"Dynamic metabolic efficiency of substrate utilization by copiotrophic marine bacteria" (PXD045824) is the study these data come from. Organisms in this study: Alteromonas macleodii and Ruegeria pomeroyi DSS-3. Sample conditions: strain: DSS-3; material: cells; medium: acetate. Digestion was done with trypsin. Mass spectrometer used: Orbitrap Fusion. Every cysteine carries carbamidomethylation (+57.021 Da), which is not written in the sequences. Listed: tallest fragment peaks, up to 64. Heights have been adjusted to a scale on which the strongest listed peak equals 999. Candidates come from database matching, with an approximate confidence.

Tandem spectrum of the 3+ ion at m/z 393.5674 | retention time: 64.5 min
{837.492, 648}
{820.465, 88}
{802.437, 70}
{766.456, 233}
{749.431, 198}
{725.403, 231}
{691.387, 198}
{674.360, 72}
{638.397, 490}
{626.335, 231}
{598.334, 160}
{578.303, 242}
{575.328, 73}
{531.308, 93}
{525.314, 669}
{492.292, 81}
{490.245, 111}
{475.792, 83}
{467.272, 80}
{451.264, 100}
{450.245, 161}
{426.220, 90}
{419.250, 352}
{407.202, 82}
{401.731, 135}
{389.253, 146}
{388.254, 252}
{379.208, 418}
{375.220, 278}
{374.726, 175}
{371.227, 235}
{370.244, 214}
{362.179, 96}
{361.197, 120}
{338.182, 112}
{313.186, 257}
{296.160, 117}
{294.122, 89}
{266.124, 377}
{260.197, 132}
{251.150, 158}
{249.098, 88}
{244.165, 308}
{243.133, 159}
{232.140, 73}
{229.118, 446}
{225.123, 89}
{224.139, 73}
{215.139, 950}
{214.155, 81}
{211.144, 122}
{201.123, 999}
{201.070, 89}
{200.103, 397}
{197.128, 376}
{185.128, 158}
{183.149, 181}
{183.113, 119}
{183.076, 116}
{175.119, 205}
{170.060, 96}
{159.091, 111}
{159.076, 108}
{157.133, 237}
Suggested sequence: VEIAQIHQLK
Confidence in the match: confident, 99%
Theoretical neutral mass: 1177.6819 Da
Explained intensity: 46%
Protein match: Succinyl-diaminopimelate desuccinylase (dapE, Q5LN80)
Neutral mass: 1177.680 Da
What each peak is:
{837.492, 648} [y7]
{820.465, 88} [y7-NH3]
{802.437, 70} [unassigned]
{766.456, 233} [y6]
{749.431, 198} [y6-NH3]
{725.403, 231} [unassigned]
{691.387, 198} [unassigned]
{674.360, 72} [unassigned]
{638.397, 490} [y5]
{626.335, 231} [unassigned]
{598.334, 160} [unassigned]
{578.303, 242} [unassigned]
{575.328, 73} [unassigned]
{531.308, 93} [y9-H2O^2+]
{525.314, 669} [y4]
{492.292, 81} [internal-IHQL]
{490.245, 111} [unassigned]
{475.792, 83} [y8^2+]
{467.272, 80} [unassigned]
{451.264, 100} [unassigned]
{450.245, 161} [internal-AQIH]
{426.220, 90} [unassigned]
{419.250, 352} [y7^2+]
{407.202, 82} [unassigned]
{401.731, 135} [unassigned]
{389.253, 146} [unassigned]
{388.254, 252} [y3]
{379.208, 418} [internal-QIH]
{375.220, 278} [y6-NH3^2+]
{374.726, 175} [unassigned]
{371.227, 235} [y3-NH3]
{370.244, 214} [y3-H2O]
{362.179, 96} [unassigned]
{361.197, 120} [unassigned]
{338.182, 112} [unassigned]
{313.186, 257} [internal-IAQ]
{296.160, 117} [unassigned]
{294.122, 89} [unassigned]
{266.124, 377} [unassigned]
{260.197, 132} [y2]
{251.150, 158} [unassigned]
{249.098, 88} [unassigned]
{244.165, 308} [unassigned]
{243.133, 159} [unassigned]
{232.140, 73} [unassigned]
{229.118, 446} [b2]
{225.123, 89} [unassigned]
{224.139, 73} [unassigned]
{215.139, 950} [unassigned]
{214.155, 81} [unassigned]
{211.144, 122} [unassigned]
{201.123, 999} [a2]
{201.070, 89} [unassigned]
{200.103, 397} [unassigned]
{197.128, 376} [unassigned]
{185.128, 158} [unassigned]
{183.149, 181} [unassigned]
{183.113, 119} [unassigned]
{183.076, 116} [unassigned]
{175.119, 205} [unassigned]
{170.060, 96} [unassigned]
{159.091, 111} [unassigned]
{159.076, 108} [unassigned]
{157.133, 237} [unassigned]